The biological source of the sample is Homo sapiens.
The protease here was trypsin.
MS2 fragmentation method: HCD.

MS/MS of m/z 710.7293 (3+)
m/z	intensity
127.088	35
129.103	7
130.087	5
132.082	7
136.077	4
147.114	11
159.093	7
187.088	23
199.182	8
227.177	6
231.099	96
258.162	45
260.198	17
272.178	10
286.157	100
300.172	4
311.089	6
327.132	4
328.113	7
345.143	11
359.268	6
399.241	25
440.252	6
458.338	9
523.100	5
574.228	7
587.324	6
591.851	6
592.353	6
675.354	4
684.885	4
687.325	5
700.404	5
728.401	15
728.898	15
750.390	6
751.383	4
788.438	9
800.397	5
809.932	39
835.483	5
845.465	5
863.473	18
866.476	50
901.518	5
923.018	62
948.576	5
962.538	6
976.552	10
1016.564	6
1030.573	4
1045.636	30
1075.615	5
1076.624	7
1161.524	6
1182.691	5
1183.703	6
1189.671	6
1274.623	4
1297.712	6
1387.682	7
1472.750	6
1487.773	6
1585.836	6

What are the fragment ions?
y1 at 147.114 | y2 at 260.198 | y3 at 359.268 | y4 at 458.338 | y8 at 948.576 | y9 at 1045.636 | y10 at 1182.691 | y10^2+ at 591.851 | y11 at 1297.712 | y12^2+ at 684.885 | y13^2+ at 728.401 | y14^2+ at 809.932 | y15^2+ at 866.476 | y16^2+ at 923.018 | b2 at 286.157 | b3 at 399.241 | y1-18 at 129.103 | y1-17 at 130.087 | a2 at 258.162 | internal-II-28 at 199.182 | internal-II at 227.177 | internal-WI-28 at 272.178 | internal-WI at 300.172 | imm. Y at 136.077 | imm. W at 159.093 | y10^2+ 13C at 592.353 | y13^2+ 13C at 728.898 | y10 13C at 1183.703

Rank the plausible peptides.
VWIIYSADHPLYVDVVLK, 0.99